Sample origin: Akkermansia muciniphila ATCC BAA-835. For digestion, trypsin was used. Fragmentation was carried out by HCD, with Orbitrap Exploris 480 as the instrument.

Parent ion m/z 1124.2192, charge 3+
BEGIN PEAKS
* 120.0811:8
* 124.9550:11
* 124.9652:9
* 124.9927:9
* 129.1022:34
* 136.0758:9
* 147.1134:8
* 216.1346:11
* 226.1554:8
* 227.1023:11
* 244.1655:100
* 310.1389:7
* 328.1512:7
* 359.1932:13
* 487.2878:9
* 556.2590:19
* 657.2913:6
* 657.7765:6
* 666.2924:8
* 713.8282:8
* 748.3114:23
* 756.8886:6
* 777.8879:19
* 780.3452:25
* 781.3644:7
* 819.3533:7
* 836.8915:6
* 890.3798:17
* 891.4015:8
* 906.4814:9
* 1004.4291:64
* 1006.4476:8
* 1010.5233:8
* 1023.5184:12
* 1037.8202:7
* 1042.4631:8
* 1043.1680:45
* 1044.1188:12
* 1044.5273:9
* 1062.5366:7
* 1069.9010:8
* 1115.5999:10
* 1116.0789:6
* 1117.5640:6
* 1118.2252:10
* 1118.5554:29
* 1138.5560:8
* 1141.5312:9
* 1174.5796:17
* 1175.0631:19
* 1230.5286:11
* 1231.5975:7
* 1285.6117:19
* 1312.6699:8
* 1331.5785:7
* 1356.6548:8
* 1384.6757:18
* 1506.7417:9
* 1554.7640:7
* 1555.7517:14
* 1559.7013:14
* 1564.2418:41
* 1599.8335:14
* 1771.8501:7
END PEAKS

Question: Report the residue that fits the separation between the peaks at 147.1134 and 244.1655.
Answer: Delta = 97.0521; match: proline (P) (residue mass 97.0528).

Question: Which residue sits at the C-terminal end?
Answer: The residue is lysine (K).

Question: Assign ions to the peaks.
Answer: y2 244.1655 | b9 1004.4291 | b27^2 1564.2418 | y1-18 129.1022 | parent-17^3 1118.5554 | b14^2 780.3452 | b6 748.3114 | y10 1285.6117 | int PETID 556.2590 | y11 1384.6757 | b8 890.3798 | b21^2 1174.5796 | b14 1559.7013 | y13 1599.8335 | b27-17^2 1555.7517 | y3 359.1932 | y8 1023.5184 | int SK 216.1346 | int PE 227.1023 | b11 1230.5286 | parent-18^3 1118.2252 | y15^2 906.4814 | b26^2 1506.7417 | y4 487.2878 | imm. Y 136.0758 | b12^2 666.2924 | y1 147.1134 | y2-18 226.1554 | y9 1138.5560 | b13-18^2 713.8282 | imm. F 120.0811 | y18-17^2 1062.5366 | b7 819.3533 | b16 1771.8501 | int PET-18 310.1389 | int PET 328.1512 | b12 1331.5785 | b15^2 836.8915 | b12-17^2 657.7765 | b12-18^2 657.2913 | y12^2 756.8886

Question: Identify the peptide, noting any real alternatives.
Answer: RCEMLDAANPETIDLVSKVFDEYMLKDPK
Chance of being right: 99%

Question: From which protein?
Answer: Beta-hexosaminidase Amuc_2136 (Amuc_2136, B2UPR7), residues 367 to 395.